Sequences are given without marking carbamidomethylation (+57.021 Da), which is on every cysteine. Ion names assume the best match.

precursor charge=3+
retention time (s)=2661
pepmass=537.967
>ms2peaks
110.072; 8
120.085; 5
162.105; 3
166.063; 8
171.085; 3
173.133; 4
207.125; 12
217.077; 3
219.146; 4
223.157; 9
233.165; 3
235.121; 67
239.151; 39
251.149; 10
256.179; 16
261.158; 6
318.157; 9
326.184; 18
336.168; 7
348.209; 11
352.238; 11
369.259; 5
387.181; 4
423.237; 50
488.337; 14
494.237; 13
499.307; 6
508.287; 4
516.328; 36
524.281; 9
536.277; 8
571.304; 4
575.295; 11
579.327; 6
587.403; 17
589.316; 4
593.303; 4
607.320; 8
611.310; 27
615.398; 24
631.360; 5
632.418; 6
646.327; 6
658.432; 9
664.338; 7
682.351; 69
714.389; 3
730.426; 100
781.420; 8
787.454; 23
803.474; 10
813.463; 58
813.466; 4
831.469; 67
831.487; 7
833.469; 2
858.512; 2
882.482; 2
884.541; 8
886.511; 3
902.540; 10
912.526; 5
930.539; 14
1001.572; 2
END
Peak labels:
326.184 y3
423.237 y4
524.281 y5
611.310 y6
682.351 y7
781.420 y8
882.482 y9
256.179 b2
369.259 b3
516.328 b4
615.398 b5
730.426 b6
831.469 b7
930.539 b8
1001.572 b9
593.303 y6-18
664.338 y7-18
239.151 b2-17
352.238 b3-17
499.307 b4-17
813.463 b7-18
912.526 b8-18
488.337 a4
587.403 a5
803.474 a7
902.540 a8
223.157 int. HI-28
233.165 int. IF-28
251.149 int. HI
261.158 int. IF
318.157 int. TPH-18
336.168 int. TPH
110.072 Imm-H
Possible peptides:
* VRIFVDTVASTPHIG [99%]
Formula: C73H118N20O21
Calculated monoisotopic mass: 1610.8780 Da
Backbone bonds with an ion: 11 of 14
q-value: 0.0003
Measured neutral mass: 1610.879 Da
Order taken from the database: V1-R2, H13-G15

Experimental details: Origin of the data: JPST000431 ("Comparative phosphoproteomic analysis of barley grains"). Cleaved with trypsin. Spectra were acquired on TripleTOF 5600.